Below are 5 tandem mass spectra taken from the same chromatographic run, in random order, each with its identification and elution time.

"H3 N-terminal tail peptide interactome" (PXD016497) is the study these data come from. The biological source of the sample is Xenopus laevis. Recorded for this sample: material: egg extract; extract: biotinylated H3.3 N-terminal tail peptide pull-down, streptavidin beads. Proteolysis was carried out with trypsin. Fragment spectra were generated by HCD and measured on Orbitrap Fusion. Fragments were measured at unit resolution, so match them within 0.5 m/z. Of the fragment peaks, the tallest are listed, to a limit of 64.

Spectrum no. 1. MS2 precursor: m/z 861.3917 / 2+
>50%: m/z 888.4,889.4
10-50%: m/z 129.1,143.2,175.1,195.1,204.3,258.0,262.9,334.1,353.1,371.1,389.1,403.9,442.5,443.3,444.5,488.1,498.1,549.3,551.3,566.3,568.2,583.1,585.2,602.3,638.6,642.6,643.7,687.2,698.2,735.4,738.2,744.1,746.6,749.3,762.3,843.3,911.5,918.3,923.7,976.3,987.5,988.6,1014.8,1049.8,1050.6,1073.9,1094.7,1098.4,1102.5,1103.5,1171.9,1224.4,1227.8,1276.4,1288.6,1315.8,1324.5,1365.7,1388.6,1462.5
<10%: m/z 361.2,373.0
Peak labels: y7 = 888.4, y7 13C = 889.4, b7 = 735.4, y1 = 175.1, b2 = 262.9, b3 = 334.1, y4-NH3 = 549.3, b5-H2O = 488.1, y12 = 1388.6, y4 = 566.3, y9 = 1102.5, b6-H2O = 602.3, y8 = 987.5
Suggested sequence: M[Oxidation]DATANDVPPQYEVR, probability 98%
Recorded at 34.6 min

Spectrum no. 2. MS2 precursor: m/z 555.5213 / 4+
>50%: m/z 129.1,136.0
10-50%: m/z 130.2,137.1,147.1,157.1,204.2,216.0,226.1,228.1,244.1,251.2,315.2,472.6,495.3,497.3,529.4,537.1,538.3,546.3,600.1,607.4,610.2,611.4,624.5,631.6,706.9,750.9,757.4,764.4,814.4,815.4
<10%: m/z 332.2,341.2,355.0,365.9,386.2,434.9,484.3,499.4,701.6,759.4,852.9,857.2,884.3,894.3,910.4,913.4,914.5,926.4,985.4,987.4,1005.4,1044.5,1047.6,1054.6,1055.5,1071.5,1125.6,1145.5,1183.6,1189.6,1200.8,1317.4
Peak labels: imm. Y = 136.0, y1-H2O = 129.1, y7 = 814.4, y5 = 610.2, y1 = 147.1, y2 = 204.2, y4 = 495.3, b5-NH3 = 546.3, y6 = 757.4, y14++ = 764.4, y3-NH3 = 315.2, y11++ = 600.1, y3 = 332.2, y8 = 913.4, y10 = 1071.5, y8 13C = 914.5
Suggested sequence: YGVDKENVDKSAVGFDYQGK, probability 99%
Recorded at 26.2 min

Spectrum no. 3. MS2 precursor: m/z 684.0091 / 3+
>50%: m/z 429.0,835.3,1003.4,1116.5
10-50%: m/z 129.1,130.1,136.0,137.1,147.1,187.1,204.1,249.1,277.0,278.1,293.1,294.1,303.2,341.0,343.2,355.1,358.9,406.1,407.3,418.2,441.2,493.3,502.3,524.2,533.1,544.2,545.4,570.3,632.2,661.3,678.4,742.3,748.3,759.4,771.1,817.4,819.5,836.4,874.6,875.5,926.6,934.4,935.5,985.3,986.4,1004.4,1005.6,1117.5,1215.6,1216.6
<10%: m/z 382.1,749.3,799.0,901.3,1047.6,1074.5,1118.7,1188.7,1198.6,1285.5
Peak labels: b8 = 1003.4, y8 = 835.3, b9 = 1116.5, y1-H2O = 129.1, b8++ = 502.3, b8 13C = 1004.4, y3 = 303.2, y4 = 418.2, y9 = 934.4, y8 13C = 836.4, y1 = 147.1, b9 13C = 1117.5, b15++ = 874.6, y2 = 204.1, y5 = 533.1, y7 = 748.3, y6 = 661.3, b10 = 1215.6, b8-NH3 = 986.4, y10++ = 524.2, b6-NH3 = 742.3, b6 or b13++ = 759.4, y9 13C = 935.5, b10 13C = 1216.6, y2-NH3 = 187.1, b8-H2O = 985.3, y7 13C = 749.3, y10 = 1047.6, b10-NH3 = 1198.6, b11-NH3 = 1285.5
Suggested sequence: QLRTEMEDLVSSKDDVGK, probability 99%
Recorded at 35.1 min

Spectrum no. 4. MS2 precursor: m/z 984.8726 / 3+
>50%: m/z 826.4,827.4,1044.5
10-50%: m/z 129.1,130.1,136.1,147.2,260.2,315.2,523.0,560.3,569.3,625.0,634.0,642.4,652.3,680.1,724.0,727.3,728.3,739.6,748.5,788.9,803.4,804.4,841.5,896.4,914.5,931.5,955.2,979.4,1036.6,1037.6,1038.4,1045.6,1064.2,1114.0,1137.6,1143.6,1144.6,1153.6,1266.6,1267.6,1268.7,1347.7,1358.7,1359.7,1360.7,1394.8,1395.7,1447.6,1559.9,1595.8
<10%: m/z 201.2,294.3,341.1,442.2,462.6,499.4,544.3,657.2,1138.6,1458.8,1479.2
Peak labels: b8 = 826.4, b8 13C = 827.4, y9 = 1044.5, b14-H2O++ = 739.6, b14++ = 748.5, y9 13C = 1045.6, b7 = 727.3, b10 = 1036.6, y12 = 1358.7, y12++ = 680.1, y7 = 803.4, b12 = 1266.6, y1-H2O = 129.1, y8-NH3 = 914.5, y8 = 931.5, b10 13C = 1037.6, y10 = 1143.6, b18++ = 955.2, b25++ = 1347.7, b11 = 1137.6, b12 13C = 1267.6, b15-H2O++ = 788.9, y19++ = 1064.2, y9++ = 523.0, b16++ = 841.5, b7 13C = 728.3, b13 or b26-H2O++ = 1394.8, y20++ = 1114.0, y7 13C = 804.4, y1 = 147.2, b17-H2O++ = 896.4, b11++ = 569.3, y2 = 260.2, b11 13C = 1138.6
Suggested sequence: VALRGDDVPLTEQTVSQVLQSAKEQIK, probability 99%
Recorded at 78.8 min

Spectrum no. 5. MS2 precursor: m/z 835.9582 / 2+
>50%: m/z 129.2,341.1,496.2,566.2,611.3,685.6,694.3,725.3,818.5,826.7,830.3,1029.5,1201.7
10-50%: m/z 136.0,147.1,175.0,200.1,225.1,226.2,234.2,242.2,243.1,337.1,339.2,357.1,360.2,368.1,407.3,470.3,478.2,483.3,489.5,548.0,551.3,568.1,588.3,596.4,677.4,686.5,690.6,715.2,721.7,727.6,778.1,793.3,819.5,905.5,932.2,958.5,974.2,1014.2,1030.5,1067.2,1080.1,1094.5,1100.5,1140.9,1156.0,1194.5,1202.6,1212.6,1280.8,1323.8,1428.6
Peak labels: y8 = 830.3, y12 = 1201.7, prec-H2O++ = 826.7, y10 = 1029.5, y9 = 958.5, y11 = 1100.5, b3 = 357.1, y10 13C = 1030.5, b3-H2O = 339.2, y12 13C = 1202.6, b11-H2O = 1194.5, y6 = 588.3, b2-H2O = 225.1, b11 = 1212.6, y4 = 360.2, b4 = 470.3, y1 = 175.0, b2 = 243.1, y14 = 1428.6
Suggested sequence: ELNITAAKEIEVGAGR, probability 99%
Recorded at 45.7 min